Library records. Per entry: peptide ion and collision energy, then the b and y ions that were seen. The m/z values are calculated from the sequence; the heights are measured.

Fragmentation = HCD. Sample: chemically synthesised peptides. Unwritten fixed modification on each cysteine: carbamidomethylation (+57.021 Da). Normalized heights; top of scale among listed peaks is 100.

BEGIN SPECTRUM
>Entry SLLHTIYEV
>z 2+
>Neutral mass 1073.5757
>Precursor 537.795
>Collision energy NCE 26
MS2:
1. 118.086 [49%] <y1>
2. 201.123 [3%] <b2>
3. 247.129 [7%] <y2>
4. 410.192 [4%] <y3>
5. 414.734 [9%] <b7 2+>
6. 451.266 [7%] <b4>
7. 552.314 [14%] <b5>
8. 665.398 [34%] <b6>
9. 828.461 [100%] <b7>
10. 874.467 [5%] <y7>
11. 957.504 [58%] <b8>
END SPECTRUM

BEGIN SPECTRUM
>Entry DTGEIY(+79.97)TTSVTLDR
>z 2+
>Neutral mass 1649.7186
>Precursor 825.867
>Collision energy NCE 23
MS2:
1. 175.119 [9%] <y1>
2. 217.082 [7%] <b2>
3. 274.103 [2%] <b3>
4. 290.146 [12%] <y2>
5. 403.146 [45%] <b4>
6. 403.230 [10%] <y3>
7. 504.278 [47%] <y4>
8. 516.230 [24%] <b5>
9. 603.346 [12%] <y5>
10. 624.797 [38%] <y10 2+>
11. 689.319 [10%] <y11 2+>
12. 690.378 [25%] <y6>
13. 717.829 [32%] <y12 2+>
14. 759.260 [13%] <b6>
15. 768.353 [8%] <y13 2+>
16. 791.426 [26%] <y7>
17. 860.307 [7%] <b7>
18. 892.473 [47%] <y8>
19. 961.355 [3%] <b8>
20. 1048.387 [2%] <b9>
21. 1135.503 [100%] <y9>
22. 1147.455 [2%] <b10>
23. 1248.587 [38%] <y10>
24. 1434.651 [2%] <y12>
END SPECTRUM

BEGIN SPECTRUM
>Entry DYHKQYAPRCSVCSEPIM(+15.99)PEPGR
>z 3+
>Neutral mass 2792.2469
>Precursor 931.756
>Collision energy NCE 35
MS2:
1. 175.119 [24%] <y1>
2. 232.140 [2%] <y2>
3. 329.193 [91%] <y3>
4. 416.156 [100%] <b3>
5. 456.734 [9%] <y8 2+>
6. 544.251 [34%] <b4>
7. 555.289 [49%] <y5>
8. 580.286 [2%] <b9 2+>
9. 672.310 [25%] <b5>
10. 702.324 [11%] <y6>
11. 703.817 [4%] <b11 2+>
12. 753.351 [7%] <b12 2+>
13. 815.408 [5%] <y7>
14. 835.373 [9%] <b6>
15. 906.410 [12%] <b7>
16. 912.461 [51%] <y8>
17. 941.404 [12%] <b15 2+>
18. 944.429 [13%] <y16 2+>
19. 979.948 [9%] <y17 2+>
20. 989.930 [4%] <b16 2+>
21. 1046.472 [6%] <b17 2+>
22. 1061.479 [21%] <y18 2+>
23. 1125.509 [27%] <y19 2+>
24. 1128.535 [5%] <y10>
25. 1189.556 [18%] <y20 2+>
END SPECTRUM

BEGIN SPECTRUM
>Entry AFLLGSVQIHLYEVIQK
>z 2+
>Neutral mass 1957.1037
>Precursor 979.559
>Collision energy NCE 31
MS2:
1. 147.113 [14%] <y1>
2. 219.113 [100%] <b2>
3. 275.171 [23%] <y2>
4. 332.197 [91%] <b3>
5. 388.255 [23%] <y3>
6. 487.324 [7%] <y4>
7. 635.861 [7%] <y10 2+>
8. 728.912 [9%] <y12 2+>
9. 779.430 [21%] <y6>
10. 870.506 [9%] <y15 2+>
11. 892.514 [19%] <y7>
12. 1029.573 [52%] <y8>
13. 1066.604 [9%] <b10>
14. 1142.657 [11%] <y9>
15. 1270.715 [21%] <y10>
16. 1471.794 [9%] <b13>
17. 1513.837 [30%] <y13>
18. 1570.863 [7%] <b14>
END SPECTRUM

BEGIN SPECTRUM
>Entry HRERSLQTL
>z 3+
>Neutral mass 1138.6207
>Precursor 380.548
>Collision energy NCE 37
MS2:
1. 132.102 [71%] <y1>
2. 233.150 [17%] <y2>
3. 290.159 [59%] <b4 2+>
4. 294.167 [30%] <b2>
5. 333.675 [86%] <b5 2+>
6. 361.208 [11%] <y3>
7. 390.217 [100%] <b6 2+>
8. 423.210 [21%] <b3>
9. 454.246 [57%] <b7 2+>
10. 666.343 [5%] <b5>
11. 779.427 [13%] <b6>
END SPECTRUM

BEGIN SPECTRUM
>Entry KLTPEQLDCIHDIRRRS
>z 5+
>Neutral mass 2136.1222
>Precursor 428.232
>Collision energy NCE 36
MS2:
1. 106.050 [19%] <y1>
2. 209.630 [2%] <y3 2+>
3. 229.817 [5%] <y5 3+>
4. 242.186 [33%] <b2>
5. 262.151 [4%] <y2>
6. 285.168 [5%] <b5 2+>
7. 313.846 [5%] <y7 3+>
8. 343.234 [100%] <b3>
9. 344.222 [72%] <y5 2+>
10. 351.541 [4%] <y8 3+>
11. 401.736 [19%] <y6 2+>
12. 404.884 [73%] <y9 3+>
13. 418.252 [15%] <y3>
14. 440.287 [30%] <b4>
15. 443.226 [56%] <y10 3+>
16. 463.253 [2%] <b8 2+>
17. 470.265 [32%] <y7 2+>
18. 480.921 [51%] <y11 3+>
19. 484.238 [1%] <b12 3+>
20. 523.607 [3%] <y12 3+>
21. 526.807 [16%] <y8 2+>
22. 569.329 [20%] <b5>
23. 606.823 [23%] <y9 2+>
24. 664.336 [29%] <y10 2+>
25. 687.437 [3%] <y5>
26. 697.388 [5%] <b6>
27. 720.878 [4%] <y11 2+>
END SPECTRUM

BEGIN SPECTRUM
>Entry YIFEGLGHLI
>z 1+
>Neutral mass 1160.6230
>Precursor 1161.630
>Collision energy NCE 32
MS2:
1. 245.186 [4%] <y2>
2. 277.155 [14%] <b2>
3. 382.245 [45%] <y3>
4. 424.223 [7%] <b3>
5. 439.266 [35%] <y4>
6. 552.350 [11%] <y5>
7. 609.372 [34%] <y6>
8. 610.287 [14%] <b5>
9. 723.371 [9%] <b6>
10. 738.414 [12%] <y7>
11. 780.393 [13%] <b7>
12. 885.483 [25%] <y8>
13. 917.452 [100%] <b8>
14. 998.567 [3%] <y9>
15. 1030.536 [51%] <b9>
END SPECTRUM

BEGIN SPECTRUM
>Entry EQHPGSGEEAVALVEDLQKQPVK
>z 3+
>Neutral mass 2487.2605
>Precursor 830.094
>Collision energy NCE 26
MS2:
1. 147.113 [6%] <y1>
2. 258.108 [4%] <b2>
3. 343.234 [17%] <y3>
4. 395.167 [56%] <b3>
5. 420.769 [4%] <y7 2+>
6. 471.293 [5%] <y4>
7. 478.282 [3%] <y8 2+>
8. 492.220 [1%] <b4>
9. 511.712 [4%] <b10 2+>
10. 542.803 [4%] <y9 2+>
11. 561.247 [4%] <b11 2+>
12. 592.338 [4%] <y10 2+>
13. 596.765 [9%] <b12 2+>
14. 599.388 [4%] <y5>
15. 648.880 [3%] <y11 2+>
16. 653.307 [6%] <b13 2+>
17. 684.398 [3%] <y12 2+>
18. 702.841 [3%] <b14 2+>
19. 727.446 [4%] <y6>
20. 833.972 [1%] <y15 2+>
21. 840.530 [4%] <y7>
22. 881.418 [2%] <b17 2+>
23. 927.004 [4%] <y17 2+>
24. 945.447 [2%] <b18 2+>
25. 955.557 [6%] <y8>
26. 970.520 [2%] <y18 2+>
27. 999.031 [7%] <y19 2+>
28. 1009.495 [2%] <b19 2+>
29. 1022.417 [3%] <b10>
30. 1047.557 [100%] <y20 2+>
31. 1073.524 [11%] <b20 2+>
32. 1084.600 [13%] <y9>
33. 1116.087 [9%] <y21 2+>
34. 1121.486 [3%] <b11>
35. 1171.585 [4%] <b22 2+>
36. 1183.668 [8%] <y10>
37. 1192.523 [4%] <b12>
38. 1296.752 [4%] <y11>
39. 1305.607 [2%] <b13>
40. 1367.789 [5%] <y12>
41. 1404.675 [1%] <b14>
42. 1537.895 [1%] <y14>
43. 1648.745 [1%] <b16>
END SPECTRUM

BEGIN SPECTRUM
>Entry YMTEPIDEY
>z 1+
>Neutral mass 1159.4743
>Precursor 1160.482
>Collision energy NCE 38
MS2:
1. 182.081 [36%] <y1>
2. 295.111 [100%] <b2>
3. 311.124 [9%] <y2>
4. 396.159 [38%] <b3>
5. 426.151 [10%] <y3>
6. 525.201 [5%] <b4>
7. 539.235 [5%] <y4>
8. 622.254 [2%] <b5>
9. 636.288 [26%] <y5>
END SPECTRUM

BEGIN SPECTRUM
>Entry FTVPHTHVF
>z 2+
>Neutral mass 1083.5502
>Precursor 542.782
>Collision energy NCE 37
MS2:
1. 166.086 [86%] <y1>
2. 249.123 [93%] <b2>
3. 265.155 [16%] <y2>
4. 320.664 [11%] <y5 2+>
5. 369.190 [45%] <y6 2+>
6. 402.214 [66%] <y3>
7. 503.261 [48%] <y4>
8. 640.320 [43%] <y5>
9. 683.351 [5%] <b6>
10. 737.373 [100%] <y6>
11. 820.410 [9%] <b7>
12. 836.441 [18%] <y7>
13. 937.489 [7%] <y8>
END SPECTRUM

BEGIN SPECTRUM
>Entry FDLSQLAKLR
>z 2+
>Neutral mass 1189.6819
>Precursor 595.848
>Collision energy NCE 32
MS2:
1. 175.119 [17%] <y1>
2. 263.103 [63%] <b2>
3. 288.203 [13%] <y2>
4. 364.742 [6%] <y6 2+>
5. 376.187 [16%] <b3>
6. 408.259 [35%] <y7 2+>
7. 416.298 [18%] <y3>
8. 463.219 [7%] <b4>
9. 464.801 [72%] <y8 2+>
10. 487.335 [52%] <y4>
11. 522.314 [31%] <y9 2+>
12. 591.277 [5%] <b5>
13. 600.419 [57%] <y5>
14. 704.361 [3%] <b6>
15. 728.478 [48%] <y6>
16. 775.398 [1%] <b7>
17. 815.510 [100%] <y7>
18. 928.594 [36%] <y8>
19. 1016.578 [2%] <b9>
20. 1043.621 [15%] <y9>
END SPECTRUM

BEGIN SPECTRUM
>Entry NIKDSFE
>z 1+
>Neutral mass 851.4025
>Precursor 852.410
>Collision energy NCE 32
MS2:
1. 228.134 [26%] <b2>
2. 295.129 [6%] <y2>
3. 356.229 [5%] <b3>
4. 471.256 [51%] <b4>
5. 558.288 [25%] <b5>
6. 625.283 [100%] <y5>
7. 705.357 [18%] <b6>
8. 738.367 [11%] <y6>
END SPECTRUM

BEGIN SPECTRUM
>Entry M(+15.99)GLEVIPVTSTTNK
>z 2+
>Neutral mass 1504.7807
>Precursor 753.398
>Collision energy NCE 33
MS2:
1. 147.113 [2%] <y1>
2. 205.064 [30%] <b2>
3. 261.156 [4%] <y2>
4. 318.148 [48%] <b3>
5. 362.203 [6%] <y3>
6. 424.230 [2%] <y8 2+>
7. 447.191 [29%] <b4>
8. 463.251 [6%] <y4>
9. 546.259 [22%] <b5>
10. 550.283 [9%] <y5>
11. 651.331 [15%] <y6>
12. 659.343 [4%] <b6>
13. 750.399 [2%] <y7>
14. 847.452 [100%] <y8>
15. 960.536 [29%] <y9>
16. 1059.604 [15%] <y10>
17. 1188.647 [18%] <y11>
18. 1301.731 [2%] <y12>
19. 1358.753 [2%] <y13>
END SPECTRUM

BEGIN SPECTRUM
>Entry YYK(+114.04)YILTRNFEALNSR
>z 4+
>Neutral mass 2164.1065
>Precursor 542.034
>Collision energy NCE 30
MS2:
1. 175.119 [6%] <y1>
2. 245.143 [3%] <y4 2+>
3. 262.151 [7%] <y2>
4. 280.661 [1%] <y5 2+>
5. 285.140 [1%] <b3 2+>
6. 327.134 [8%] <b2>
7. 376.194 [47%] <y3>
8. 423.213 [1%] <b5 2+>
9. 489.278 [27%] <y4>
10. 553.789 [3%] <y9 2+>
11. 560.315 [37%] <y5>
12. 569.272 [11%] <b3>
13. 604.313 [51%] <y10 2+>
14. 608.330 [1%] <b8 2+>
15. 613.667 [3%] <y14 3+>
16. 660.855 [100%] <y11 2+>
17. 665.351 [8%] <b9 2+>
18. 668.022 [3%] <y15 3+>
19. 689.358 [4%] <y6>
20. 717.397 [15%] <y12 2+>
21. 732.335 [14%] <b4>
22. 738.885 [6%] <b10 2+>
23. 798.928 [5%] <y13 2+>
24. 803.407 [7%] <b11 2+>
25. 838.925 [7%] <b12 2+>
26. 845.419 [10%] <b5>
27. 1059.551 [1%] <b7>
END SPECTRUM